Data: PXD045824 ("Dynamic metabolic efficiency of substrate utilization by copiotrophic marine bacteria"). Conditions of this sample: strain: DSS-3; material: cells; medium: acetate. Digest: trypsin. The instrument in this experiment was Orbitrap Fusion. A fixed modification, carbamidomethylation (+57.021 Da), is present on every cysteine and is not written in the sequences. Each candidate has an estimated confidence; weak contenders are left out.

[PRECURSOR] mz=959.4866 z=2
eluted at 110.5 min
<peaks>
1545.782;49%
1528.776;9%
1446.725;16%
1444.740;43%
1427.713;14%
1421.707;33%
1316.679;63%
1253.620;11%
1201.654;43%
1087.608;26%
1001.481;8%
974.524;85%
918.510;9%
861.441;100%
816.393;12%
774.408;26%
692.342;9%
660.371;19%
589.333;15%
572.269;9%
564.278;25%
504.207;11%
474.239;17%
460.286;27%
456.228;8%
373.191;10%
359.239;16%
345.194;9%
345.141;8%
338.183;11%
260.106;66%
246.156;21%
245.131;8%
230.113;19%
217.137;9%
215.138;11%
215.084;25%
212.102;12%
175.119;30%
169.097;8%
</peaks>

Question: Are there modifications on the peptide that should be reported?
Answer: No, none.

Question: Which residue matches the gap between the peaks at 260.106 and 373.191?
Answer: The two peaks differ by 113.085; this matches leucine or isoleucine (L/I), residue mass 113.084.

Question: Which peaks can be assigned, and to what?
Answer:
- y1+, 175.12
- int. TQ-H2O, 212.10
- int. LT, 215.14
- int. ML-CO, 217.14
- int. TQ, 230.11
- int. ML, 245.13
- y2+, 246.16
- b3+, 260.11
- int. TQD, 345.14
- a4+, 345.19
- y3+, 359.24
- b4+, 373.19
- b5-H2O+, 456.23
- y4+, 460.29
- b5+, 474.24
- y5+, 589.33
- y6+, 660.37
- y7+, 774.41
- y8+, 861.44
- y9+, 974.52
- y10+, 1087.61
- y11+, 1201.65
- y12+, 1316.68
- y13-NH3+, 1427.71
- y13+, 1444.74
- y14-NH3+, 1528.78
- y14+, 1545.78

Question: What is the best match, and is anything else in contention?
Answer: GAMLTQDNLLSNAETLAR
How sure: 99%

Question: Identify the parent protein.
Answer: Long-chain-fatty-acid--CoA ligase, putative (SPOA0282, Q5LKU7, Ruegeria pomeroyi), residues 172 to 189.